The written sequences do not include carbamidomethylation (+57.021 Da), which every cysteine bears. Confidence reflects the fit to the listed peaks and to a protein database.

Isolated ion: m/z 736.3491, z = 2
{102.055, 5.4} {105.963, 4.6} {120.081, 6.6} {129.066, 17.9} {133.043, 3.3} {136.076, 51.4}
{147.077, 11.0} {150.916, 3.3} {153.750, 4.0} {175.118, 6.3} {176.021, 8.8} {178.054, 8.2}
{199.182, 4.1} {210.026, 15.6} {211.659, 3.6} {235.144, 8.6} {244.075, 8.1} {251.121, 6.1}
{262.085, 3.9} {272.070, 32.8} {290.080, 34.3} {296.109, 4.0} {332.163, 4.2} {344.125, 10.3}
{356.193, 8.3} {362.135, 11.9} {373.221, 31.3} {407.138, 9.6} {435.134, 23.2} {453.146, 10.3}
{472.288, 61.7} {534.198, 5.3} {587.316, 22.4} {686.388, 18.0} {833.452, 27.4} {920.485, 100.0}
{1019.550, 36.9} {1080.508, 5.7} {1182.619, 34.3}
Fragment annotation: 175.118 [y1 +R]; 373.221 [y3 +PT]; 472.288 [y4 +V]; 587.316 [y5 +D]; 686.388 [y6 +V]; 833.452 [y7 +F]; 920.485 [y8 +S]; 1019.550 [y9 +V]; 1182.619 [y10 +Y]; 290.080 [b2 +EC]; 453.146 [b3 +Y]; 356.193 [y3-NH3]; 272.070 [b2-H2O]; 435.134 [b3-H2O]; 534.198 [b4-H2O]; 102.055 [a1]; 262.085 [a2]; 120.081 [imm F]; 133.043 [imm C(cam)]; 136.076 [imm Y]
Rank 1: ECYVSFVDVPTR (0.99)
Formula: C65H98N16O21S
Monoisotopic mass: 1470.6813 Da
Precursor mass error: +1.6 ppm
Explained intensity: 78%
Bond coverage: 9 of 11
Order taken from the database: E1-C2, P10-T11

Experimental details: Enzymatic digestion was performed using trypsin. Setup: Q Exactive, HCD.